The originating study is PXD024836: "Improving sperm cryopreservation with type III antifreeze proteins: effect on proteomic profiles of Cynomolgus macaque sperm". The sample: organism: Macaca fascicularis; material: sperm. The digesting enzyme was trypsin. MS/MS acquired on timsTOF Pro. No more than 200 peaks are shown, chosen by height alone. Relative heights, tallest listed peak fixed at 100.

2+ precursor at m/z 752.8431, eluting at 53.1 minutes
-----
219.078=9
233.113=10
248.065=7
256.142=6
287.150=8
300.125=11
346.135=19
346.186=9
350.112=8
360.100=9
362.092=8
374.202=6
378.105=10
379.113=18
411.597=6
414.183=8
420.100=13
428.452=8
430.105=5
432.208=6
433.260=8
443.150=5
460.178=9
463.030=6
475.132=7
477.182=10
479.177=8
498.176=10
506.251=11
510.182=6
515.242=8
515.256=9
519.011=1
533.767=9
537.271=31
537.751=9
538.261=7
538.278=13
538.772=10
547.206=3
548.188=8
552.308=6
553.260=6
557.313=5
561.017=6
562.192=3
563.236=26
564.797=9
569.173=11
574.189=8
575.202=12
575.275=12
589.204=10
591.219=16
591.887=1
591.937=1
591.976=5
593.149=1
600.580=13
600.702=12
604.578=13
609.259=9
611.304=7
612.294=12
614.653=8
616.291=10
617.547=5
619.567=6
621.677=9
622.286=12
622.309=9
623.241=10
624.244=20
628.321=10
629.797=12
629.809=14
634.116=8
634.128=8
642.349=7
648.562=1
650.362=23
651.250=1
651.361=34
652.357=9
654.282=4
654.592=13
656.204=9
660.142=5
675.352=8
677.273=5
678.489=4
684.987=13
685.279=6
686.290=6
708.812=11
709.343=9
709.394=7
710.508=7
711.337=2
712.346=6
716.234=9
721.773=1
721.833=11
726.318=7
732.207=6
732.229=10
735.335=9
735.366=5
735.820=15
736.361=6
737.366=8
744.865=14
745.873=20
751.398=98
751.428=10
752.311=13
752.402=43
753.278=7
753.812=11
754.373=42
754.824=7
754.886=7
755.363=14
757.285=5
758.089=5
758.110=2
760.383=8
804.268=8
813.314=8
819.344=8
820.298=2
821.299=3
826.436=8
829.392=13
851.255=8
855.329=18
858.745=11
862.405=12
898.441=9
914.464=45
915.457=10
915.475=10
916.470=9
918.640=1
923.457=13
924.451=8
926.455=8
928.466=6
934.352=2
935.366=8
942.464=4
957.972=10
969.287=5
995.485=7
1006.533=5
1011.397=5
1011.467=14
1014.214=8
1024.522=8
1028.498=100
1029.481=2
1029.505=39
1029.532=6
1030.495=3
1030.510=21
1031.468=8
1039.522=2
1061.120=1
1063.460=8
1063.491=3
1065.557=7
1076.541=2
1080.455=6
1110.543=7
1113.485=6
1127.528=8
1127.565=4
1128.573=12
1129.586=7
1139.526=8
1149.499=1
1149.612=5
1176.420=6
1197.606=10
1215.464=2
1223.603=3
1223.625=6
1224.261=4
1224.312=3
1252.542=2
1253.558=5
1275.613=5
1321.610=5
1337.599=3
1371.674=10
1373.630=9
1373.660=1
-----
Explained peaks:
a2: 219.078
a3: 350.112
b3-H2O: 360.100
int(DMVN): 460.178
b4: 477.182
y4: 537.271
y4 isotope: 538.278
b5-NH3: 574.189
b5: 591.219
y10++: 629.809
y5: 650.362
b7: 855.329
y7: 914.464
y7 isotope: 915.475
y7 2nd isotope: 916.470
y8-NH3: 1011.467
y8: 1028.498
y8 isotope: 1029.505
y8 2nd isotope: 1030.510
y9-NH3: 1110.543
y9: 1127.565
y11: 1373.630
Peptide: MDMVNYTIQSFR, probability 0.99
Modifications: none
Calculated mass: 1503.6850 Da
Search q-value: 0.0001
Measured neutral mass: 1503.672 Da
Order not shown by the fragments: Y6-T7, Q9-R12